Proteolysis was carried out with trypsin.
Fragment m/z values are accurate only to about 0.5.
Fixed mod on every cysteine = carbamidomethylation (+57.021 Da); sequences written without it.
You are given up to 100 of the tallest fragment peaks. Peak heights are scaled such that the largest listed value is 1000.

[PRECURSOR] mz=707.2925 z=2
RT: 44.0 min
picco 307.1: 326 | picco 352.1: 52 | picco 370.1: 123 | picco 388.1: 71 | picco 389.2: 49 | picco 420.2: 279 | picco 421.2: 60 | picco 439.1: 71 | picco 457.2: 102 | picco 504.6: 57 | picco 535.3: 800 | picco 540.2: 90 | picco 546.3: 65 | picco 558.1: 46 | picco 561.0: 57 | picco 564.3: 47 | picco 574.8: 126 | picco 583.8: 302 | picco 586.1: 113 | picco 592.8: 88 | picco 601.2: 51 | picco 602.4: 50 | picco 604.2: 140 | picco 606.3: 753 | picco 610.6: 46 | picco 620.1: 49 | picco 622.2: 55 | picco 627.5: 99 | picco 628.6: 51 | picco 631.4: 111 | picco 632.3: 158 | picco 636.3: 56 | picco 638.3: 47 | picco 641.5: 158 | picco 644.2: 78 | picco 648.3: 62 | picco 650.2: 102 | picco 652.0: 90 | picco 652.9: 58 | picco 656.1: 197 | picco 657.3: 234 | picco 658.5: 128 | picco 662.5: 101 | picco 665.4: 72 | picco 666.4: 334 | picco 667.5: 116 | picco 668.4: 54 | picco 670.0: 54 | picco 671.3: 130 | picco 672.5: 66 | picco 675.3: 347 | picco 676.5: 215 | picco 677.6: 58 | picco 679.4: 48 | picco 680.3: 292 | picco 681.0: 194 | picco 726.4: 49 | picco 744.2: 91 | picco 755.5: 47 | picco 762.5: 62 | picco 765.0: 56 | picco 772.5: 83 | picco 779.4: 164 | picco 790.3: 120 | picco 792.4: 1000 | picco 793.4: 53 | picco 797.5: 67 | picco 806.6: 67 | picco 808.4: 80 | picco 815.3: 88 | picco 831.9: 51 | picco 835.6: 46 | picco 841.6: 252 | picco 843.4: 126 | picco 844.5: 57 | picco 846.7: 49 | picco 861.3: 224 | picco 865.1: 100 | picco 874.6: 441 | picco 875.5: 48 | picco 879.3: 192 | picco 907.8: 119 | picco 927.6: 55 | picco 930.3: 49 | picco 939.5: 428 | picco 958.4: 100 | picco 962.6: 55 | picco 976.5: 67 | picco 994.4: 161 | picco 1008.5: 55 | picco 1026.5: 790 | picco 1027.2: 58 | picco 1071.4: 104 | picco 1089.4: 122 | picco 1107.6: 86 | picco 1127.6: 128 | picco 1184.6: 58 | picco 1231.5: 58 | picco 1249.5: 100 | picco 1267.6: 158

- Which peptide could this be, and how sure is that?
  GGDGTSM[+15.9949]WADLCK
Confidence in the match: very strong, 99%

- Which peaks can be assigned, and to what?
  {"792.4": "y6", "535.3": "y4", "1026.5": "y8", "606.3": "y5", "939.5": "y7", "307.1": "y2", "583.8": "y10-H2O^2", "420.2": "y3", "861.3": "b9-H2O", "879.3": "b9", "994.4": "b10", "1267.6": "b12", "604.2": "b7-H2O", "1127.6": "y9", "370.1": "b5-H2O", "1089.4": "b11-H2O", "790.3": "b8-H2O", "457.2": "b6-H2O", "650.2": "y11^2", "1249.5": "b12-H2O", "592.8": "y10^2", "1107.6": "b11", "808.4": "b8", "388.1": "b5", "421.2": "y3 M+1", "1184.6": "y10", "1008.5": "y8-H2O", "622.2": "b7", "793.4": "y6 M+1", "564.3": "y9^2"}

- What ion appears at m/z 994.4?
  The signal at m/z 994.4 corresponds to b10, namely the first 10 residues (GGDGTSMWAD), charge 1+.